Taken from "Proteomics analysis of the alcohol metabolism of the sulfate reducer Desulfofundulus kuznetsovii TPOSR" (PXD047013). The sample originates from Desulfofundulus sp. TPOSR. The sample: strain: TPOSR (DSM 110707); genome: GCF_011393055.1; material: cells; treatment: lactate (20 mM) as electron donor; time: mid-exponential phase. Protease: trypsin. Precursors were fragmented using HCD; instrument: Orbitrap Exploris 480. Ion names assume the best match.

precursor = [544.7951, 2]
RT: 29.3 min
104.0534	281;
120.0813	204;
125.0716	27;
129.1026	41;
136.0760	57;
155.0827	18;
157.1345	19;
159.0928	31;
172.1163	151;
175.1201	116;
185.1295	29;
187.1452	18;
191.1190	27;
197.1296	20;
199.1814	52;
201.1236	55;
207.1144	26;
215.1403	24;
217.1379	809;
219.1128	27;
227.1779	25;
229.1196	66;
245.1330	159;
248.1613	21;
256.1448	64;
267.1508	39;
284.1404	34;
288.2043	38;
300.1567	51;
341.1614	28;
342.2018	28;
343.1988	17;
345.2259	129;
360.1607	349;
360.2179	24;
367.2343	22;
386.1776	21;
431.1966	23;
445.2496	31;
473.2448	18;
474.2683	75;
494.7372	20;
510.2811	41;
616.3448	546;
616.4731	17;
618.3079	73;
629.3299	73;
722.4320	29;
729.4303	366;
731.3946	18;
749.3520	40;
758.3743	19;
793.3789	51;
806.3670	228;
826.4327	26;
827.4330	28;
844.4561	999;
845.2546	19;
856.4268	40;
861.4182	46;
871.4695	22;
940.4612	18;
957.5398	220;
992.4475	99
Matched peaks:
y(1)	175.12
y(2)	288.20
y(3)	345.23
y(4)	474.27
y(6)	616.34
y(7)	729.43
y(8)	844.46
y(9)	957.54
b(2)	245.13
b(3)	360.16
b(4)	473.24
y(8)-NH3	827.43
a(2)	217.14
a(4)	445.25
internal LA-CO	157.13
internal LA	185.13
internal LD-CO	201.12
internal LD	229.12
internal DLA	300.16
internal LDL	342.20
immonium M	104.05
Likeliest peptide: MLDLAAEGIR
Chance of being right: 99%
Alternatives: none
Mods: none | Elemental formula: C46H81N13O15S | Calculated monoisotopic mass: 1087.5696 Da | Error: +5.6 ppm | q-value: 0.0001 | Residues whose order the peaks leave open: none